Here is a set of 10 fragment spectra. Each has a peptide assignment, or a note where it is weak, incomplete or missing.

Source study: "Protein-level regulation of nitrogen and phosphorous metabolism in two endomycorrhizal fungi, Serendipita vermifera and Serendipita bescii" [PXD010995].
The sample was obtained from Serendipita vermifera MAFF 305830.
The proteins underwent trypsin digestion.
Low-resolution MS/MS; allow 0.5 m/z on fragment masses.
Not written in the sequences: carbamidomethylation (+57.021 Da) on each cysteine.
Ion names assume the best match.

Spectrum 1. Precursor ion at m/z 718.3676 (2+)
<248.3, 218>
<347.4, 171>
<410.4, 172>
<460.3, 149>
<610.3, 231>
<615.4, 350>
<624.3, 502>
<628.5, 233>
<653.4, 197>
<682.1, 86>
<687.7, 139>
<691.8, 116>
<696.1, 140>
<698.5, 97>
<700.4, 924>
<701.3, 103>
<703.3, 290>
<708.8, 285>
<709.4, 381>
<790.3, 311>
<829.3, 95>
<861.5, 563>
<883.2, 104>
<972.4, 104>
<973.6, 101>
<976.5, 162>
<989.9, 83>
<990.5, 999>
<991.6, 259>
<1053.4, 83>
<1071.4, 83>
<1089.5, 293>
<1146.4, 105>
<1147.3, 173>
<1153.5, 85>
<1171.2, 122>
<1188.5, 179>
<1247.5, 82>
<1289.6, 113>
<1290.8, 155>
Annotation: y2 (248.3), y4 (460.3), y6 (703.3), y7 (790.3), y8 (861.5), y9 (990.5), y12 (1247.5), y12++ (624.3), b10 (976.5), b12 (1188.5), b13 (1289.6), y12-H2O++ (615.4), b9-H2O (829.3), y3 or b4 (347.4), b11-H2O or y10-H2O (1071.4), b11 or y10 (1089.5), precursor-H2O++ (709.4), y9 isotope (991.6)
Candidate peptides:
  STTGVQ(deam)ASNELVTK (99%)
Error: +0.3 ppm
Protein match: Peptide hydrolase (M408DRAFT_73840, A0A0C3B2S6)
Neutral mass: 1434.721 Da

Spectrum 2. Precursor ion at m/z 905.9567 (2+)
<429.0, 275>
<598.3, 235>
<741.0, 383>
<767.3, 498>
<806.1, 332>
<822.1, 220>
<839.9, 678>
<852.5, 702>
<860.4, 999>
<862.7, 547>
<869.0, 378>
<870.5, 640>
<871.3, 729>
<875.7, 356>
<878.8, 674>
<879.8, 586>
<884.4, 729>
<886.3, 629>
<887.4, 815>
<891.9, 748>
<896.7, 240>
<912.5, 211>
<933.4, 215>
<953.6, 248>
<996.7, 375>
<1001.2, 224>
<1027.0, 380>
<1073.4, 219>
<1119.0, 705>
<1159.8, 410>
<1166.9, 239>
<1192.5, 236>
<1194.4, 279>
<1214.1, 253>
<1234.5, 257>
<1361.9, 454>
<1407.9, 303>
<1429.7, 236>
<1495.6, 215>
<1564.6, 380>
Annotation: y7 (767.3), y9 (996.7), y11 (1166.9), b13 (1361.9), b9-NH3 (912.5)
Candidate peptides:
  DTTLLTGINN(deam)FVASMGR (15%)
  DTTLLTGIN(deam)NFVASMGR (15%)
Neutral mass: 1809.899 Da

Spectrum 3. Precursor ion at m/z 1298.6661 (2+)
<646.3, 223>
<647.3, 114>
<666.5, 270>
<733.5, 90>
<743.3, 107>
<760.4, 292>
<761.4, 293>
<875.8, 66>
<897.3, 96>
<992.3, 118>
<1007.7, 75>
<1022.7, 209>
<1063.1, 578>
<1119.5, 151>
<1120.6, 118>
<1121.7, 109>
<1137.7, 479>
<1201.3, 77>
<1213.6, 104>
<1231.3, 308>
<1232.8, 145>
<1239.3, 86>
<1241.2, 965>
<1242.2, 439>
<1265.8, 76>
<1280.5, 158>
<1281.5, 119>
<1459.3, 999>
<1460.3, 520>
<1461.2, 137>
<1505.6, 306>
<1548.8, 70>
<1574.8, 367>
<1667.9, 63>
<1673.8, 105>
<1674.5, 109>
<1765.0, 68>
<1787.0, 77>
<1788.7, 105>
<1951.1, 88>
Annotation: y6 (646.3), y7 (761.4), y14 (1574.8), y15 (1673.8), y16 (1787.0), y19++ (1063.1), y23++ (1241.2), b10 (1022.7), b11 (1137.7), b18 (1951.1), y7-H2O (743.3), b11-H2O (1119.5), y6 isotope (647.3)
Candidate peptides:
  DGLSVPLKLVDNVLQEDN(deam)VADGER (50%)
  DGLSVPLKLVDNVLQ(deam)EDNVADGER (30%)
  DGLSVPLKLVDN(deam)VLQEDNVADGER (5%)
Protein match: Ricin B lectin domain-containing protein (M408DRAFT_328562, A0A0C2XL12)
Neutral mass: 2595.318 Da

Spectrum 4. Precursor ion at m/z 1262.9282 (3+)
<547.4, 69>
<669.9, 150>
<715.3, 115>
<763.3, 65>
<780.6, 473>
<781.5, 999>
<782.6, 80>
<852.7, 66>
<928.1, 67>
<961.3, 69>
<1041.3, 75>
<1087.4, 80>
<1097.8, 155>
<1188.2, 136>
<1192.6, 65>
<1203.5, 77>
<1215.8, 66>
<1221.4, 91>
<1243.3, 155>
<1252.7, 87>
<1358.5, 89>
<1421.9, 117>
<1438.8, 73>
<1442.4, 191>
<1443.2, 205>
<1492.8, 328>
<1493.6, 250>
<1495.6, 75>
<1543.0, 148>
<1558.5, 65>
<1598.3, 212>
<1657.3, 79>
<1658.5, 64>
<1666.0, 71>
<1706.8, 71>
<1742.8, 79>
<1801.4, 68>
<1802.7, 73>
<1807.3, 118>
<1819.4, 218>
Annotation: y5 (547.4), y7 (781.5), y12 (1252.7), y18++ (928.1), y27++ (1442.4), y28++ (1492.8), b22-H2O++ (1215.8), y7 isotope (782.6)
Candidate peptides:
  TPDYVQVTGFIQQDLINIDATDSGGELDPHGADQ(deam)R (25%)
  TPDYVQVTGFIQQ(deam)DLINIDATDSGGELDPHGADQR (20%)
  TPDYVQVTGFIQ(deam)QDLINIDATDSGGELDPHGADQR (20%)
  TPDYVQVTGFIQQDLIN(deam)IDATDSGGELDPHGADQR (10%)
Neutral mass: 3785.763 Da

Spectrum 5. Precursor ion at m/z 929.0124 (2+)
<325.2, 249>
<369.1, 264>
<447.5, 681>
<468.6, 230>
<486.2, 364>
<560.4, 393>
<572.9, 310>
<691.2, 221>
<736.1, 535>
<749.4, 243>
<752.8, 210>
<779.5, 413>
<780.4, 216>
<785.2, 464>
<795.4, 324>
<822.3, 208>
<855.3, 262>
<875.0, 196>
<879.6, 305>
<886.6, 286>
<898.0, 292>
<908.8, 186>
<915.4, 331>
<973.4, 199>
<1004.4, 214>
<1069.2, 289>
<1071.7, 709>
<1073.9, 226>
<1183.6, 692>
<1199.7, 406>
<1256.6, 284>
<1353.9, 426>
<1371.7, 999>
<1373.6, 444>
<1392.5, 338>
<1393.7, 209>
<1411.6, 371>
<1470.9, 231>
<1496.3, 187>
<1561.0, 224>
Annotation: y4 (447.5), y5 (560.4), y10 (1071.7), y11 (1199.7), y12 (1256.6), y13 (1371.7), y14 (1470.9), y14++ (736.1), b5 (486.2), b4-H2O (369.1), b9-H2O (915.4)
Candidate peptides:
  STVVVN(deam)GQFPGPLISVNK (90%)
Error: +3.2 ppm
Protein match: Laccase (M408DRAFT_327727, A0A0C3ASH0)
Neutral mass: 1856.010 Da

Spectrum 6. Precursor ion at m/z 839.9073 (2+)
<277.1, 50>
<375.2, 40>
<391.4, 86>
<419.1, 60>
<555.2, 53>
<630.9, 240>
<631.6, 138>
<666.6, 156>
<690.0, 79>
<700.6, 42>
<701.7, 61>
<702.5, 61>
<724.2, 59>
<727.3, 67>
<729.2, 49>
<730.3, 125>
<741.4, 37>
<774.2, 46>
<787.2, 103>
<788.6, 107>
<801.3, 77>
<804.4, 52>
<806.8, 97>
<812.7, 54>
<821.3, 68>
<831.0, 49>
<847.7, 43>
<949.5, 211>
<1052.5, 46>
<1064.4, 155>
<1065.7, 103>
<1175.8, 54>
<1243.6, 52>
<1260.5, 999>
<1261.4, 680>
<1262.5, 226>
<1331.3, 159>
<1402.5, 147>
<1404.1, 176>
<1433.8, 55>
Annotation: y3 (375.2), y8 (949.5), y9 (1064.4), y11 (1260.5), y11++ (630.9), y12 (1331.3), y12++ (666.6), y13 (1402.5), y13++ (701.7), b2 (277.1), b4 (419.1), b7 (730.3), y11-NH3 (1243.6), y14-H2O++ (774.2), b8 or y6-H2O (787.2), precursor-H2O++ (831.0), y11 isotope (1261.4)
Candidate peptides:
  LYAAPVDGSDWQ(deam)Q(deam)VK (95%)
Error: +6.8 ppm
Protein match: Uncharacterized protein (M408DRAFT_202700, A0A0C3B333)
Neutral mass: 1677.800 Da

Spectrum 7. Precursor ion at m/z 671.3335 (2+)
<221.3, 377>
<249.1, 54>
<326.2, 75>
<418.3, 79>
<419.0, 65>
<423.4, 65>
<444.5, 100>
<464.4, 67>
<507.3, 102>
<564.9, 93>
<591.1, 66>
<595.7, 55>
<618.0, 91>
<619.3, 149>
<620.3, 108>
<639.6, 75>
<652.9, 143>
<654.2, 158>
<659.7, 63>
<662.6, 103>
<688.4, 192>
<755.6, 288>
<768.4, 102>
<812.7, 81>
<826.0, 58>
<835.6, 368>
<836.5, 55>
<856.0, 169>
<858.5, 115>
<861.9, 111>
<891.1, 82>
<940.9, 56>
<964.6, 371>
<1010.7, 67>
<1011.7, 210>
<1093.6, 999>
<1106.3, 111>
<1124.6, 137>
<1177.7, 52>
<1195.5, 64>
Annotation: y4 (444.5), y6 (688.4), y7 (835.6), y7++ (418.3), y8 (964.6), y9 (1093.6), b2 (249.1), b4 (507.3), b5 (654.2), b8 (1011.7), b9 (1124.6), b10 (1195.5), b10-H2O (1177.7), a2 (221.3), precursor-H2O++ (662.6), y7 isotope (836.5)
Candidate peptides:
  TFEEFN(deam)EIIAK (90%)
Error: +1.8 ppm
Protein match: Thioredoxin domain-containing protein (M408DRAFT_236980, A0A0C2XS09)
Neutral mass: 1340.652 Da

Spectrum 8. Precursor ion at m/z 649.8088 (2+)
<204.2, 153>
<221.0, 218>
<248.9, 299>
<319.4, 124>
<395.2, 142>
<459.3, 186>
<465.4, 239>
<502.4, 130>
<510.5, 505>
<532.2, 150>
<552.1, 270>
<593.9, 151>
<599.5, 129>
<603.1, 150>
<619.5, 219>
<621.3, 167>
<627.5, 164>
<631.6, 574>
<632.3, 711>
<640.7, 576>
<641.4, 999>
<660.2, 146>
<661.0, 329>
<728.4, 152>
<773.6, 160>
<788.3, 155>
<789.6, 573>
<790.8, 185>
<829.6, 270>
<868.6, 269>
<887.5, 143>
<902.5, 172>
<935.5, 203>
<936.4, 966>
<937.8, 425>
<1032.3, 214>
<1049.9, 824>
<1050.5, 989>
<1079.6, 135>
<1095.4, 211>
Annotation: y2 (204.2), y6 (660.2), y7 (789.6), y7++ (395.2), y8 (936.4), y9 (1050.5), y10++ (599.5), b2 (248.9), b4 (510.5), b7 (868.6), b9 (1095.4), b5-H2O (621.3), a2 (221.0), precursor-H2O++ (640.7), y7 isotope (790.8)
Candidate peptides:
  TFNFQ(deam)NDNLGK (65%)
  TFNFQN(deam)DNLGK (15%)
  TFN(deam)FQNDNLGK (10%)
  TFNFQNDN(deam)LGK (10%)
Protein match: Extracellular metalloproteinase (M408DRAFT_93800, A0A0C3BBV4)
Neutral mass: 1297.603 Da

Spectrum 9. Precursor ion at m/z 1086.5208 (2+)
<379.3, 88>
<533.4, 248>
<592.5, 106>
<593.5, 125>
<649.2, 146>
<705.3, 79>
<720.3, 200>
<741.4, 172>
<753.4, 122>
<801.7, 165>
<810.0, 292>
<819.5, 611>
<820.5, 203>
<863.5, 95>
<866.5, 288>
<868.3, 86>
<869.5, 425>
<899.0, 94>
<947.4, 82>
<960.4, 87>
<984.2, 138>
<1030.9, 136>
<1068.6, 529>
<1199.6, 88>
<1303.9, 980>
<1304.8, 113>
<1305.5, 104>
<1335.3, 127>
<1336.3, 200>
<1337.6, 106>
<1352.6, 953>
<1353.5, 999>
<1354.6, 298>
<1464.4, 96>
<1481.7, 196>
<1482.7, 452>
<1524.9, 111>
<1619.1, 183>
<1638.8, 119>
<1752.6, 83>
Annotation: y6 (649.2), y8 (869.5), y9 (984.2), y11 (1199.6), y13 (1353.5), y15 (1481.7), y15++ (741.4), y16++ (810.0), y17++ (866.5), b8 (819.5), b13 (1303.9), b16 (1638.8), b17 (1752.6), a7 (720.3), b8 isotope (820.5), b13 isotope (1304.8), y13 isotope (1354.6)
Candidate peptides:
  VIIDLHGAPGSQN(deam)GYDNSGQ(deam)K (70%)
  VIIDLHGAPGSQN(deam)GYDN(deam)SGQK (25%)
Protein match: Glycoside hydrolase family 5 protein (M408DRAFT_327240, A0A0C2XSA6)
Neutral mass: 2171.027 Da

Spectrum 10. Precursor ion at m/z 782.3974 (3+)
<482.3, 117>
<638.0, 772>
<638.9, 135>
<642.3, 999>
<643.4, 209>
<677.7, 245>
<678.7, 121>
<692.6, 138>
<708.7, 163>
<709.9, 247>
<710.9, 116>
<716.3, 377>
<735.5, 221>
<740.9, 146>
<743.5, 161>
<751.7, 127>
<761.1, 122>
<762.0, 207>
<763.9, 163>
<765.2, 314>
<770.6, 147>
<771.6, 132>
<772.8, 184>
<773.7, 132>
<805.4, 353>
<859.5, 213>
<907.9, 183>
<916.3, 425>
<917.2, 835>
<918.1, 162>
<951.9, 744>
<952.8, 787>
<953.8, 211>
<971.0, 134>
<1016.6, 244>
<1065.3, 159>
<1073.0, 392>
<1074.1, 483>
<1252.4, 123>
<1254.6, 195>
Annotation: y6 (642.3), y7 (805.4), y16++ (916.3), y18+++ (677.7), y19++ (1073.0), b14-H2O++ (762.0), y17++ or b17++ (951.9), y6 isotope (643.4)
Candidate peptides:
  SINKADTLIDGVYQYPTTPAR with a sodium ion in place of a proton (+21.982 Da) (unlocalised) (40%)
Neutral mass: 2344.170 Da